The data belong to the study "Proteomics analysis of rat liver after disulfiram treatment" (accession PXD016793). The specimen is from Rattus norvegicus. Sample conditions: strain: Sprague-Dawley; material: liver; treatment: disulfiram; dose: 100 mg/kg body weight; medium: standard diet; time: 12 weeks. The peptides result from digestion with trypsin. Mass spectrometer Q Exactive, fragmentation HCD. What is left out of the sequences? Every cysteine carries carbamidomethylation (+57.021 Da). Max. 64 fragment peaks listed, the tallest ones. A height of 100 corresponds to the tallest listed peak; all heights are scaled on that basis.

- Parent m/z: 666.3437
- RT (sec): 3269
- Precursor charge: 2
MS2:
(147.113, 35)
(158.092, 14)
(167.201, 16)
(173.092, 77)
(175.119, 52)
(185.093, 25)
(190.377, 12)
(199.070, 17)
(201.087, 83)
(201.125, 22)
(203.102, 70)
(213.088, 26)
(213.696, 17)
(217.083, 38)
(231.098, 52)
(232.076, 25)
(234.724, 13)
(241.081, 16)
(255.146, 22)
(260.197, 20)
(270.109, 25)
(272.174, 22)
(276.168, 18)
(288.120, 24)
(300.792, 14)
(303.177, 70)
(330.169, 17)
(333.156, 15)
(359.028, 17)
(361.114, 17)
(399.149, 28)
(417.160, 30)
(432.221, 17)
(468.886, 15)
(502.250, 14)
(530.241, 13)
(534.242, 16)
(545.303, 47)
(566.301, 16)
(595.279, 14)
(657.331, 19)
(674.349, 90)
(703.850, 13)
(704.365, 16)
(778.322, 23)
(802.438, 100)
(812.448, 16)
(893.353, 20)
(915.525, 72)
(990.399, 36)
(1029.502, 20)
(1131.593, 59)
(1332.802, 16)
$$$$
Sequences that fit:
* AESELKELEQR, very strong
Molecular formula: C55H94N16O22
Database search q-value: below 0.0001
Precursor neutral mass: 1330.673 Da
Order not shown by the fragments: A1-E2
Labelled peaks: y1-NH3 (158.09), a2 (173.09), y1 (175.12), int ES-H2O (199.07), b2 (201.09), int ES (217.08), b3-H2O (270.11), b3 (288.12), y2 (303.18), b4-H2O (399.15), b4 (417.16), y3 (432.22), a5 (502.25), b5 (530.24), y4 (545.30), y9++ (566.30), prec-H2O++ (657.33), y5 (674.35), y6 (802.44), y7 (915.53), b9 (1029.50), y9 (1131.59)